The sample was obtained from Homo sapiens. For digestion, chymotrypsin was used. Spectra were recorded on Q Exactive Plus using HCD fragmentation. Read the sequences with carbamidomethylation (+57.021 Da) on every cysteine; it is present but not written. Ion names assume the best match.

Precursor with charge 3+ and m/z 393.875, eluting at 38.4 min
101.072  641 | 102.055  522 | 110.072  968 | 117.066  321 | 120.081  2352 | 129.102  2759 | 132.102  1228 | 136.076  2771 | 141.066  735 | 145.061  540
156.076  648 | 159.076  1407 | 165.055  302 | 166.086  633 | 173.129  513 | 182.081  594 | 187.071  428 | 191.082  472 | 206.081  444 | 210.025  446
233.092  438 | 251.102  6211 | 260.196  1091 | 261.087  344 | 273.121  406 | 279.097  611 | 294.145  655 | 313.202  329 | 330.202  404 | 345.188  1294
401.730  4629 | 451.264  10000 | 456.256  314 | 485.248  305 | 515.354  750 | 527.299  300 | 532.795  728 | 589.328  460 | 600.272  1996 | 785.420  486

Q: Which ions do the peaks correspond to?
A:
ion	m/z
y1	132.102
y5	589.328
y7++	401.730
y8++	451.264
y9++	532.795
b2	279.097
y7-NH3	785.420
b2-H2O	261.087
a2	251.102
imm E	102.055
imm Y	136.076

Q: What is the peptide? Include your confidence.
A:
1) DYVGRTAREL (prob. 99%)

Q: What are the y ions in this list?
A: y1, y5, y7, y8 and y9.

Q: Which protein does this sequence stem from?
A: SLIT-ROBO Rho GTPase-activating protein 2 (SRGAP2, O75044), residues 738 to 747.